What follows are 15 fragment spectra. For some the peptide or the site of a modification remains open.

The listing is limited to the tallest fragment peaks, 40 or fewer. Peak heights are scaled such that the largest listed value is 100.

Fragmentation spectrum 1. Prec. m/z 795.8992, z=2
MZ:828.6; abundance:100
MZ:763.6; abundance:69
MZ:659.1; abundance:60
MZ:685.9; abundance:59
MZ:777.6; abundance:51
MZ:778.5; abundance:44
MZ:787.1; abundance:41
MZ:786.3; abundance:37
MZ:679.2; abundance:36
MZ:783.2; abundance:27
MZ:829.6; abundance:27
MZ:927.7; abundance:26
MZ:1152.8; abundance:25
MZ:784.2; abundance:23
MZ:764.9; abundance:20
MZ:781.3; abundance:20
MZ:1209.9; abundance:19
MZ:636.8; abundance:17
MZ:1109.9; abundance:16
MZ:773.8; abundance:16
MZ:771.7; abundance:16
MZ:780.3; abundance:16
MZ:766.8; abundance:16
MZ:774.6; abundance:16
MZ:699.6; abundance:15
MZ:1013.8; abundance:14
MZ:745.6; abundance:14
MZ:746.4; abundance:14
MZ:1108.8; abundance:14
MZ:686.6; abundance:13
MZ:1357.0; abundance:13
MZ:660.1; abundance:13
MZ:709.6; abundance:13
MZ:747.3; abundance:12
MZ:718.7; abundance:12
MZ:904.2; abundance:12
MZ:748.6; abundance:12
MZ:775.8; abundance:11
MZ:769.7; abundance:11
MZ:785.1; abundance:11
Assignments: 679.2 y_12++; 745.6 b_7-H2O+; 763.6 b_7+; 787.1 precursor-H2O++; 828.6 y_7+; 829.6 y_7+ iso1; 927.7 y_8+; 1152.8 y_10+; 1209.9 y_11+; 1357.0 y_12+
Best match: SM(+15.99)FGPQVPDEVLQK [probable]
Matched intensity: 37%

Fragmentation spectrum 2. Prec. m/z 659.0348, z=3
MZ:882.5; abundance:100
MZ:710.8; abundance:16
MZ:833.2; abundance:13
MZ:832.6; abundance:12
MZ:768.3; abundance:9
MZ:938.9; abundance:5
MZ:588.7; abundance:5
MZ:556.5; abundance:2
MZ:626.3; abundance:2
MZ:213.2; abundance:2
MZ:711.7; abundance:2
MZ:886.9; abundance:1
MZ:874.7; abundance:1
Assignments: 213.2 b_2+; 588.7 y_15+++; 710.8 y_12++; 768.3 y_13++; 832.6 y_14++; 938.9 y_16++
Best match: VLVEDPSFRPLVELYAK [probable]
Matched intensity: 29%

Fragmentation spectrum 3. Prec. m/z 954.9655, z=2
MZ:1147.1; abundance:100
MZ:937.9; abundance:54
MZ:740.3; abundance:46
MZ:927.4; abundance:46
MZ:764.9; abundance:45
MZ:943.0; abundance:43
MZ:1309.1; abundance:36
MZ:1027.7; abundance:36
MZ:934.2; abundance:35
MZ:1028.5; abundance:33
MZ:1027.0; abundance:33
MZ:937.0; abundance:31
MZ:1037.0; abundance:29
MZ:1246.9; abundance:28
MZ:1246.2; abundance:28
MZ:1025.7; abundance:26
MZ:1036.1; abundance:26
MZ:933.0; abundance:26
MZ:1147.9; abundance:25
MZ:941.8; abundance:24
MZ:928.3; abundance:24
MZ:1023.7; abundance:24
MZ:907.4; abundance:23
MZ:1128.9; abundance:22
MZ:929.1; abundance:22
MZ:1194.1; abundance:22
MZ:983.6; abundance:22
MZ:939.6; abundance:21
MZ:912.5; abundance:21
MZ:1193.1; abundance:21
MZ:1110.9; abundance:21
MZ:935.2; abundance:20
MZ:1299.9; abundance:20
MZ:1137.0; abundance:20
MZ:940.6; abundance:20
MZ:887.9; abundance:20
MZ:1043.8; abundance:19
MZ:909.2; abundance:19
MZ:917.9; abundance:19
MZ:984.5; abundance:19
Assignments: 1023.7 y_9+
Best match: WDDVGSLLEIEGVDSFK [possible]

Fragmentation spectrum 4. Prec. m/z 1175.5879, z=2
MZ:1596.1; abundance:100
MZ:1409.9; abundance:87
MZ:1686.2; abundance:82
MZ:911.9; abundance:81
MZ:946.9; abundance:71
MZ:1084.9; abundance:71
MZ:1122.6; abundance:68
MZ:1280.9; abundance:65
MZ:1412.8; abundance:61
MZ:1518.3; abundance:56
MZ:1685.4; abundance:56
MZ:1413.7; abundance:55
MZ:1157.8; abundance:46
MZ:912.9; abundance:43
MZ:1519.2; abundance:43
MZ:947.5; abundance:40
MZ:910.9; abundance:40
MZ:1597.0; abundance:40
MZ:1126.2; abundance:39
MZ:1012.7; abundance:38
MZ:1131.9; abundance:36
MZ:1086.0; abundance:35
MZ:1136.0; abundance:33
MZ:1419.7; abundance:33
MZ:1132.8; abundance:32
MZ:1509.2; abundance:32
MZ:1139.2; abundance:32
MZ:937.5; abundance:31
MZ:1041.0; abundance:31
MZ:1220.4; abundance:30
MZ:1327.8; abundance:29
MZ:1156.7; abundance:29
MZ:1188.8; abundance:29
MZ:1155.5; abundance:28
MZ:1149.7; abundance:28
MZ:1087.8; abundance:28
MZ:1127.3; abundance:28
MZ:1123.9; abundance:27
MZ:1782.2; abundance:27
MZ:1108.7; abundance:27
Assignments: 1122.6 y_10+; 1157.8 b_11+; 1280.9 y_12+; 1409.9 y_13+; 1509.2 y_14+; 1596.1 y_15+; 1597.0 y_15+ iso1; 1782.2 y_17+
Best match: IINDISVSVESAEM(+15.99)DTEGLIAK [probable]
Matched intensity: 26%

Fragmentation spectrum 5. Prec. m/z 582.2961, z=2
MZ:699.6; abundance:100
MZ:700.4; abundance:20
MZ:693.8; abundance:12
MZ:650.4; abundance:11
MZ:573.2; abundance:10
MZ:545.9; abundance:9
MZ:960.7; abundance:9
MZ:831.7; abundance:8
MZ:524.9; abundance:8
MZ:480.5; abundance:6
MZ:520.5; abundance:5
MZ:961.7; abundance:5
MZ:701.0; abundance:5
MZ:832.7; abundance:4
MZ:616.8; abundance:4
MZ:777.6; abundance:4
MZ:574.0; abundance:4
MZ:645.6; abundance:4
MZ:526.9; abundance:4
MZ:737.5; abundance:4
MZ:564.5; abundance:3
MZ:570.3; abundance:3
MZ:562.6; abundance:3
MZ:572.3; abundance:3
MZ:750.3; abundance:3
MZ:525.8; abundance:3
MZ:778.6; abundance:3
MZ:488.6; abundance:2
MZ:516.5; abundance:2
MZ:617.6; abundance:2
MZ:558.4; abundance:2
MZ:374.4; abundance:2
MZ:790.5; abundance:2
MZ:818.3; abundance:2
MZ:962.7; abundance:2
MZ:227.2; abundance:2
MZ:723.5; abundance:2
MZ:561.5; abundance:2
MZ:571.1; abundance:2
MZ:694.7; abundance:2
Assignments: 374.4 y_4+; 480.5 y_9++; 516.5 y_6+; 573.2 precursor-H2O++; 645.6 y_7+; 790.5 b_7+; 831.7 y_8+; 832.7 y_8+ iso1; 960.7 b_9+; 961.7 b_9+ iso1
Best match: GFQWEAAGIGK [probable]
Matched intensity: 19%

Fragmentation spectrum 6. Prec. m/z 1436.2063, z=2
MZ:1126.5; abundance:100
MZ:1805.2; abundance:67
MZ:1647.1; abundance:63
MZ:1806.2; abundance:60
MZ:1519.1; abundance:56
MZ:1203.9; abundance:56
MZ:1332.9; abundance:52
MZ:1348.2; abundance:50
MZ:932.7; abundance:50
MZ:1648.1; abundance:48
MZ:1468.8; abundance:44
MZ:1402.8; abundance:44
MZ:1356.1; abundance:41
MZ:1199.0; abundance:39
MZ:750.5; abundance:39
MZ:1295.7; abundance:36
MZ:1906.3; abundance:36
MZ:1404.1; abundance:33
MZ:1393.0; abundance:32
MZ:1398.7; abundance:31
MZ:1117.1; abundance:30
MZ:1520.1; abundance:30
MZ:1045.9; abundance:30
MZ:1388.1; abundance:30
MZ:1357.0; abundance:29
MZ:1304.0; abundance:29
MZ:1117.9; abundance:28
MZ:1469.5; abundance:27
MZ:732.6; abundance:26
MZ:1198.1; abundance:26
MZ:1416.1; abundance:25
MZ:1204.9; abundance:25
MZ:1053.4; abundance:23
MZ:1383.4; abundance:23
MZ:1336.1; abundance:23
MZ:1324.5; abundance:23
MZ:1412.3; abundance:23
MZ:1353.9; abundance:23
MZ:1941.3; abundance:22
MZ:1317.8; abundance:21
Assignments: 750.5 b_7-H2O+; 932.7 y_9+; 1045.9 y_10+; 1117.1 y_11+; 1126.5 y_22++; 1203.9 y_12+; 1204.9 y_12+ iso1; 1332.9 y_13+; 1336.1 b_14-H2O+; 1353.9 b_14+; 1519.1 y_14+; 1520.1 y_14+ iso1; 1647.1 y_16+; 1648.1 y_16+ iso1; 1805.2 y_18+; 1806.2 y_18+ iso1; 1906.3 y_19+
Best match: TATSFIFPTTGTGAWESALTNTLSPGDK [probable]
Matched intensity: 53%

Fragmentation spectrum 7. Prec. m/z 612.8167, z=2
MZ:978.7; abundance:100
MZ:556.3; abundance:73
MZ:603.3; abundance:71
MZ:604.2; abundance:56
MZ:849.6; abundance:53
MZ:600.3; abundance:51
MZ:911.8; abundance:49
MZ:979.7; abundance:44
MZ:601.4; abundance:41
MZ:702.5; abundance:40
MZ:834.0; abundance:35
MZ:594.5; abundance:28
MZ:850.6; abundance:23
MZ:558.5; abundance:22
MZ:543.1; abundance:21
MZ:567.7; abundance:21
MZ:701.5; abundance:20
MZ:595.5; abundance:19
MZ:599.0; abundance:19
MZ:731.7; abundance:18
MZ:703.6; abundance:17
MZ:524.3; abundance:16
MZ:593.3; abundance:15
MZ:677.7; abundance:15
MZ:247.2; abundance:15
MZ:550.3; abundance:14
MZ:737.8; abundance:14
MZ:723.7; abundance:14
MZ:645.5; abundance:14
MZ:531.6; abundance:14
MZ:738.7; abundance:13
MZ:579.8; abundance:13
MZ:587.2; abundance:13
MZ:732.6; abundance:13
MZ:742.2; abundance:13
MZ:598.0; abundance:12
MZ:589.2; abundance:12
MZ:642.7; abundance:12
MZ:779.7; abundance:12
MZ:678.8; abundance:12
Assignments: 247.2 b_2+; 531.6 y_5+; 645.5 y_6+; 702.5 y_7+; 703.6 y_7+ iso1; 849.6 y_8+; 850.6 y_8+ iso1; 978.7 y_9+; 979.7 y_9+ iso1
Best match: FVEFGNLEAAK [confident]
Matched intensity: 30%

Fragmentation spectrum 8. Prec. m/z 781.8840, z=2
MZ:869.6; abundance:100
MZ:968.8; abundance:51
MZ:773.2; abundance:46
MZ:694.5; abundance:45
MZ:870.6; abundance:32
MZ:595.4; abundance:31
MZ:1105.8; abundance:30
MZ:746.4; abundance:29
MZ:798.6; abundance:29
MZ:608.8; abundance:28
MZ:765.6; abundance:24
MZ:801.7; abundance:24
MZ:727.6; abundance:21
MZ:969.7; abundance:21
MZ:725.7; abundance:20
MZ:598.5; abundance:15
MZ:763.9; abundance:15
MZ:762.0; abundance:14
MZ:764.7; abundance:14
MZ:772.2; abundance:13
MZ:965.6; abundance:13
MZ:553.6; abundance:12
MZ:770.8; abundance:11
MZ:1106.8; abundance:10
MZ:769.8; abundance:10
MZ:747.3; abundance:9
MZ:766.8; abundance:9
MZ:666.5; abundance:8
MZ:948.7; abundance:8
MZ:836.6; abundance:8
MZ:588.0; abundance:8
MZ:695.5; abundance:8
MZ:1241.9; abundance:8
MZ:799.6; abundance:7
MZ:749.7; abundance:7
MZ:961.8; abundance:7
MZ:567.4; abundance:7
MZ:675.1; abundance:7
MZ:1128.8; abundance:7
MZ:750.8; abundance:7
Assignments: 553.6 y_9++; 567.4 a_5+; 595.4 b_5+; 598.5 y_4+; 675.1 y_11++; 694.5 b_6+; 695.5 b_6+ iso1; 725.7 y_12++; 727.6 y_5+; 765.6 b_7+; 773.2 precursor-H2O++; 798.6 y_6+; 799.6 y_6+ iso1; 836.6 b_8+; 869.6 y_7+; 870.6 y_7+ iso1; 965.6 b_9+; 968.8 y_8+; 969.7 y_8+ iso1; 1105.8 y_9+; 1106.8 y_9+ iso1; 1128.8 b_10+; 1241.9 b_11+
Best match: (+42.01)-ATDQHVAAEYIFR [confident]
Matched intensity: 71%

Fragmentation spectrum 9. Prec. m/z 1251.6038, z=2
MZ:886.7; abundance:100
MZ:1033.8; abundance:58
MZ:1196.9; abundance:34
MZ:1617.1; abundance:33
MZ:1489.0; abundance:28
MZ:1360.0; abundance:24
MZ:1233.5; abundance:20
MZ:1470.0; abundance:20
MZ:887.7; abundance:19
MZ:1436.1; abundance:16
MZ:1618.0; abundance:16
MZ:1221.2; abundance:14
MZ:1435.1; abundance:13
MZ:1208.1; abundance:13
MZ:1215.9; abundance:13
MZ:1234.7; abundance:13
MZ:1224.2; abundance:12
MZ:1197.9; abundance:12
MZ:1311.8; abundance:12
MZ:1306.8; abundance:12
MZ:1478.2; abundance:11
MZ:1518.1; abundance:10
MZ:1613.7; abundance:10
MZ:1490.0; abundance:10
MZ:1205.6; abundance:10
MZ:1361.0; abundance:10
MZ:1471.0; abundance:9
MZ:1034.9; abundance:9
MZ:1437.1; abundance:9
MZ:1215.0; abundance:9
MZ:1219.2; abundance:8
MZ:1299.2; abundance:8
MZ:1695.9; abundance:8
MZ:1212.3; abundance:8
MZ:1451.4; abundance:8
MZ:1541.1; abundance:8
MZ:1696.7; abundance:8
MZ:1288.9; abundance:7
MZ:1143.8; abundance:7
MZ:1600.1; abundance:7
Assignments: 886.7 y_8+; 887.7 y_8+ iso1; 1033.8 y_9+; 1034.9 y_9+ iso1; 1143.8 b_11+; 1196.9 y_10+; 1197.9 y_10+ iso1; 1288.9 b_12-H2O+; 1306.8 b_12+; 1360.0 y_11+; 1361.0 y_11+ iso1; 1470.0 b_13+; 1471.0 b_13+ iso1; 1489.0 y_12+; 1490.0 y_12+ iso1; 1600.1 b_14-NH3+; 1617.1 b_14+; 1618.0 b_14+ iso1
Best match: AALVNDESDVEYYFPGTLTEIR [probable]
Matched intensity: 63%

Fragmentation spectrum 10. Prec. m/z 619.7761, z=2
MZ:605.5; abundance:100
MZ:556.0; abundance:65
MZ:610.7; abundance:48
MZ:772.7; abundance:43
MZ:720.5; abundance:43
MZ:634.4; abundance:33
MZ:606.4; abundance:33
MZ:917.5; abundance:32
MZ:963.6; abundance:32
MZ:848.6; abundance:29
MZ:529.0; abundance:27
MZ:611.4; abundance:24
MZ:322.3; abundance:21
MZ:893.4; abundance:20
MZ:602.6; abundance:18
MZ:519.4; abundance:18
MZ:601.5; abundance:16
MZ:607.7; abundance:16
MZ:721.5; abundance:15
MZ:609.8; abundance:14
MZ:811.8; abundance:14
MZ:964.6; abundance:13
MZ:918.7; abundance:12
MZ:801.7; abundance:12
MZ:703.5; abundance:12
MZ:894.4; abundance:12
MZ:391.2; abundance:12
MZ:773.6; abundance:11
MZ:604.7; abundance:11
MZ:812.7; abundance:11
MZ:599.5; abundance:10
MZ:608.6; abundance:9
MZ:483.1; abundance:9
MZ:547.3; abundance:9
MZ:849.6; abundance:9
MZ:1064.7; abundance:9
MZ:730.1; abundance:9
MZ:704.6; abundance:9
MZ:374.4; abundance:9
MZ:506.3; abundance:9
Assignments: 322.3 y_2+; 391.2 b_4+; 519.4 b_5+; 556.0 y_9++; 605.5 y_5+; 606.4 y_5+ iso1; 610.7 precursor-H2O++; 634.4 b_6+; 703.5 y_6-NH3+ or a_7+; 720.5 y_6+; 721.5 y_6+ iso1; 848.6 y_7+; 849.6 y_7+ iso1; 917.5 b_9+; 918.7 b_9+ iso1; 963.6 y_8+; 964.6 y_8+ iso1; 1064.7 b_10+
Best match: GAFDQDPGEFR [confident]
Matched intensity: 62%

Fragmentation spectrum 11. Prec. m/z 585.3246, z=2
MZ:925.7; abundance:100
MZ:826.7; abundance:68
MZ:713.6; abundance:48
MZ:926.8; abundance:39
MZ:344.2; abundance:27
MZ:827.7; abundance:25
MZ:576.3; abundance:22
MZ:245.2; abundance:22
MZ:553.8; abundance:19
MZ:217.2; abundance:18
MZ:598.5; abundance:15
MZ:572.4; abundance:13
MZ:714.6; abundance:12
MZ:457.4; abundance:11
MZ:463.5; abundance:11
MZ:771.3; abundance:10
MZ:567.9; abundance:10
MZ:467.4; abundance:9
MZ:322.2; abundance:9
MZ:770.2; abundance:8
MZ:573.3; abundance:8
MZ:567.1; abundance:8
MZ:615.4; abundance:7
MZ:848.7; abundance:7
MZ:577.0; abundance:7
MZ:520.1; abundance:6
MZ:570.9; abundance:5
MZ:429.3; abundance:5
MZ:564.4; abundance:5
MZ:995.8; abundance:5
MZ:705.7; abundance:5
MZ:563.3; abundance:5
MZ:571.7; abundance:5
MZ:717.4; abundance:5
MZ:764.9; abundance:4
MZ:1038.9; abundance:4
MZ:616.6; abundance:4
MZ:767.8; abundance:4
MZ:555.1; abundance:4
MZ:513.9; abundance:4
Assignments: 217.2 a_2+; 245.2 b_2+; 322.2 y_2+; 344.2 b_3+; 457.4 b_4+; 463.5 y_7++; 520.1 y_8++; 572.4 b_5+; 576.3 precursor-H2O++; 598.5 y_4+; 713.6 y_5+; 714.6 y_5+ iso1; 717.4 b_6-H2O+; 826.7 y_6+; 827.7 y_6+ iso1; 848.7 b_7+; 925.7 y_7+; 926.8 y_7+ iso1; 995.8 b_8+; 1038.9 y_8+
Best match: MLVLDYIFR [confident]
Matched intensity: 78%

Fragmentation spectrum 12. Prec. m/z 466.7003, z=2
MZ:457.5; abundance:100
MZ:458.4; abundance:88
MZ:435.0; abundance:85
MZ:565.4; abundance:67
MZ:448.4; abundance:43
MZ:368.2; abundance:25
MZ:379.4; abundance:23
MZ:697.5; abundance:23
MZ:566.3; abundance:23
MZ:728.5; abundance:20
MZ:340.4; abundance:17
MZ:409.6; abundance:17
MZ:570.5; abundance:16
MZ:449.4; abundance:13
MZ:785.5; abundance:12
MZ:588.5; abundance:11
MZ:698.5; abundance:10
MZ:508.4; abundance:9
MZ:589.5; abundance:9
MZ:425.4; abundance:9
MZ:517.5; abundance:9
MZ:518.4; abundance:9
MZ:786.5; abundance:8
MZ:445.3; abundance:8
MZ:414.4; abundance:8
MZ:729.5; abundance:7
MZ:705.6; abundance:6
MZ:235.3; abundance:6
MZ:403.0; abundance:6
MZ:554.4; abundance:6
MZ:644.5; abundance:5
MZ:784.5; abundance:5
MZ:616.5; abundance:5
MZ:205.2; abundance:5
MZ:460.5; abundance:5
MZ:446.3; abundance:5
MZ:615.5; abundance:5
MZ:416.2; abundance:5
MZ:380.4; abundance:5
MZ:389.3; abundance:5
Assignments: 205.2 b_2+; 340.4 a_3+; 368.2 b_3+; 379.4 y_3+; 380.4 y_3+ iso1; 425.4 b_4+; 457.5 precursor-H2O++; 508.4 y_4+; 554.4 b_5+; 565.4 y_5+; 566.3 y_5+ iso1; 728.5 y_6+; 729.5 y_6+ iso1; 785.5 y_7+
Best match: M(+15.99)GYGEGFR [confident]
Matched intensity: 44%

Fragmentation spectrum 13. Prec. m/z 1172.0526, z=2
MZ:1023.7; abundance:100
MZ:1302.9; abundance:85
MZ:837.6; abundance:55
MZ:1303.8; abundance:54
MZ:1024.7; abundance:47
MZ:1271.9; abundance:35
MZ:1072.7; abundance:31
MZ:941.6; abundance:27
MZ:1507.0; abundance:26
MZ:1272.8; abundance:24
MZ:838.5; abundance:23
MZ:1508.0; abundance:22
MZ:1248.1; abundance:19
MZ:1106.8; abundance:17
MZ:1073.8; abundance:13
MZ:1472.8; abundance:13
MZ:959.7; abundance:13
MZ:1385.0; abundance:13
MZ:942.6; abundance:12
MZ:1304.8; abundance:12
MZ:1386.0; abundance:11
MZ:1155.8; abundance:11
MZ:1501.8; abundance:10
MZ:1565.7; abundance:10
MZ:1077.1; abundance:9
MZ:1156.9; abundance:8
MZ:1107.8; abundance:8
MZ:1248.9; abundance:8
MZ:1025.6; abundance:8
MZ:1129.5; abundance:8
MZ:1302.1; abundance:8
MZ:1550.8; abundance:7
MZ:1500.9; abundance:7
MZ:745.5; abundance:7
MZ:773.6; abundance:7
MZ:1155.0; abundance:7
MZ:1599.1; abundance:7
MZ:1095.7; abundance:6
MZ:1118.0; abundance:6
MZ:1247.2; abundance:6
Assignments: 745.5 b_7+; 837.6 y_7+; 838.5 y_7+ iso1; 941.6 b_9-H2O+; 959.7 b_9+; 1023.7 y_8+; 1024.7 y_8+ iso1; 1072.7 b_10+; 1073.8 b_10+ iso1; 1106.8 y_19-H2O++; 1155.8 b_11-H2O+; 1156.9 b_11-H2O+ iso1; 1271.9 y_10+; 1272.8 y_10+ iso1; 1302.9 b_12-H2O+; 1303.8 b_12-H2O+ iso1; 1385.0 y_11+; 1386.0 y_11+ iso1; 1507.0 b_13+; 1508.0 b_13+ iso1; 1599.1 y_13+
Best match: (+42.01)-ASSDQDVTLLTFWPSPFSM(+15.99)R [probable]
Matched intensity: 78%

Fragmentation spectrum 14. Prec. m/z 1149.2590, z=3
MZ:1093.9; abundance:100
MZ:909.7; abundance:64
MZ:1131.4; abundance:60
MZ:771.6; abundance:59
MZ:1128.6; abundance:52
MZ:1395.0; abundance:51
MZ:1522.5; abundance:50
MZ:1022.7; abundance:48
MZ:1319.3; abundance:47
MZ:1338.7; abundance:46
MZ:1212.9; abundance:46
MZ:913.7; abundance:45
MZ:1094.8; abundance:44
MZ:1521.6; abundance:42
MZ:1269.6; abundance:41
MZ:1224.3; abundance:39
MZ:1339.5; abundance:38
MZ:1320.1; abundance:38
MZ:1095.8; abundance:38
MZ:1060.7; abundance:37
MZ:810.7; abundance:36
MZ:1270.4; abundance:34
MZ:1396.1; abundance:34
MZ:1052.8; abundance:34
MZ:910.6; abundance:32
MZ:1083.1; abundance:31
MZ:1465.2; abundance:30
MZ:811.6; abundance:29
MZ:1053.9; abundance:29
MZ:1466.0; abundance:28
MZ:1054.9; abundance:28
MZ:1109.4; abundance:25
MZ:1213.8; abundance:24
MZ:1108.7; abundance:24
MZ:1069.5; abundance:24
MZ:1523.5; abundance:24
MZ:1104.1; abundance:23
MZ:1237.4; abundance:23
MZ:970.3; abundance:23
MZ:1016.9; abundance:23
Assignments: 771.6 b_7+; 810.7 y_6+; 909.7 y_7+; 910.6 y_7+ iso1; 913.7 b_17++; 970.3 b_18++; 1022.7 y_8+; 1052.8 b_10+; 1053.9 b_10+ iso1; 1093.9 y_9+; 1094.8 y_9+ iso1; 1212.9 b_23++; 1269.6 b_24++; 1395.0 y_12+; 1396.1 y_12+ iso1; 1465.2 b_27++; 1521.6 b_28++
Best match: INPLSM(+15.99)VPALETEEDGLLIDSVAIVEYLEEK [possible]

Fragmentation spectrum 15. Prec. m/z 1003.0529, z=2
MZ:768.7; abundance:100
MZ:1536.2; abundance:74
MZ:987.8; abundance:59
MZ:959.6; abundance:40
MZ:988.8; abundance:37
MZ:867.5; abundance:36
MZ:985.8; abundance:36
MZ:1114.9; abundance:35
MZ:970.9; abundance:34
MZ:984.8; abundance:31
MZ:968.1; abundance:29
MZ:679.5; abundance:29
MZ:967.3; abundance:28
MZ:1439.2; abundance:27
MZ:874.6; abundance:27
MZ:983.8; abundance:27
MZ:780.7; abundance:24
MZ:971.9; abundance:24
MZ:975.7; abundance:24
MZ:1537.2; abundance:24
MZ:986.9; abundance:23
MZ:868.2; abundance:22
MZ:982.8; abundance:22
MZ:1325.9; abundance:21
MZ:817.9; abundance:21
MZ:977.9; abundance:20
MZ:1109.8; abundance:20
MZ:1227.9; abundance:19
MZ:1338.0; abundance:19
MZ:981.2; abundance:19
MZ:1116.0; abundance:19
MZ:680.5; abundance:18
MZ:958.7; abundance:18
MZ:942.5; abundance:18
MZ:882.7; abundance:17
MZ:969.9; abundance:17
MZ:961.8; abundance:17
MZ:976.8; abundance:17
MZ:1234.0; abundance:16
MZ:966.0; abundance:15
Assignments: 768.7 y_14++; 874.6 b_8-NH3+; 882.7 y_16++; 983.8 y_9-H2O+; 987.8 b_9-NH3+; 988.8 b_9-NH3+ iso1; 1114.9 y_10+; 1116.0 y_10+ iso1; 1227.9 y_11+; 1439.2 y_13+; 1536.2 y_14+; 1537.2 y_14+ iso1
Best match: LQNNPPNLIPEESLVVTK [probable]
Matched intensity: 41%

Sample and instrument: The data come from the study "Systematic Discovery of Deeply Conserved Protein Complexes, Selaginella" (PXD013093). This one is from Selaginella moellendorffii. Proteolysis: trypsin. The instrument used was Orbitrap Fusion Lumos. MS2 resolution: low (0.5 m/z tolerance).